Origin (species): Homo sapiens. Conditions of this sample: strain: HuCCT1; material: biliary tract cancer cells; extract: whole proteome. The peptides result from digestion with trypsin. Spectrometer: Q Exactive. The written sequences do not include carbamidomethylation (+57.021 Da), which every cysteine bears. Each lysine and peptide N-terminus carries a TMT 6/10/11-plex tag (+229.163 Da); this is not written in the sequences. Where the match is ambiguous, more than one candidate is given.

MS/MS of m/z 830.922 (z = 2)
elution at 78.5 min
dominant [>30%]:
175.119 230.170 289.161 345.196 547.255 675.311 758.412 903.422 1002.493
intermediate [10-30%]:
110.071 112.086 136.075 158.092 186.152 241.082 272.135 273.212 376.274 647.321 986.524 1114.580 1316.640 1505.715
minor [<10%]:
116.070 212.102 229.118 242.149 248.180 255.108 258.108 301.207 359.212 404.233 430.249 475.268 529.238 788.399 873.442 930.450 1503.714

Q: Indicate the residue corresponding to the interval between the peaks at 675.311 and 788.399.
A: Measured gap 113.088 versus residue mass 113.084: a match to leucine or isoleucine (L/I).

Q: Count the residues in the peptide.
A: Residue count: 12.

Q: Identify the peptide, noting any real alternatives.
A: DSDQLDVIQENR
Estimated confidence: secure

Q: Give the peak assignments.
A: Imm-R-NH3 at 112.086, y1-NH3 at 158.092, y1 at 175.119, LD internal at 229.118, tag ion at 230.170, QL internal at 242.149, QE internal at 258.108, y2-NH3 at 272.135, y2 at 289.161, b1 at 345.196, a2 at 404.233, b3 at 547.255, a4 at 647.321, b4 at 675.311, y6 at 758.412, b5 at 788.399, y7 at 873.442, b6 at 903.422, y8 at 986.524, b7 at 1002.493, y9 at 1114.580, y11 at 1316.640

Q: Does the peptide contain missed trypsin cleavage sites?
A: No missed sites.